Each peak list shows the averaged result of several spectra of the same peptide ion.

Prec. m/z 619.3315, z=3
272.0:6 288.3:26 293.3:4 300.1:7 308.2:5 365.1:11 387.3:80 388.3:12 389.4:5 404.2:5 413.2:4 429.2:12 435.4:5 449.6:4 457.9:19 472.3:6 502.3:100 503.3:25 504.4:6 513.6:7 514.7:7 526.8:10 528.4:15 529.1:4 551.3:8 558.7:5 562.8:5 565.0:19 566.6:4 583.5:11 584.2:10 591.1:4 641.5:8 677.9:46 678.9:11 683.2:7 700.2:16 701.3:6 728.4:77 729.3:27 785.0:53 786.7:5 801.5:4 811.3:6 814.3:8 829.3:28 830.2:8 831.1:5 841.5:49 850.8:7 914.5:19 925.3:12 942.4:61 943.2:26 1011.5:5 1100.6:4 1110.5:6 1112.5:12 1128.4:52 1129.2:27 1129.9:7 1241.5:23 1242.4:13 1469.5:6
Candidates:
1. IDENEVELWIIDVIR (prob. 0.99)
Mods: none
Explained intensity: 75%
Protein: Eukaryotic translation initiation factor 3 subunit M (eif3m, Q09722)
Taxon: Schizosaccharomyces pombe
Residues the ladder does not order: I1-D2, E3-N4, E5-V6
Peak identities: y2 288.3, y5++ 308.2, y6++ 365.1, y3 387.3, y3 13C 388.3, y7++ 457.9, b4 472.3, y4 502.3, y4 13C 503.3, b9++ 565.0, b5-NH3 584.2, b11++ 677.9, b6-NH3 683.2, b6 700.2, b6 13C 701.3, y6 728.4, y6 13C 729.3, b13++ 785.0, b7-H2O 811.3, y13++ 814.3, b7 829.3, b7 13C 830.2, b14++ 841.5, y7 914.5, b8 942.4, b9-H2O 1110.5, b9 1128.4, b10 1241.5, b10 13C 1242.4, b12 1469.5

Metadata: The material is from Schizosaccharomyces pombe. Fragmentation was done with CID. The fragment scans are low resolution (about ±0.5 m/z).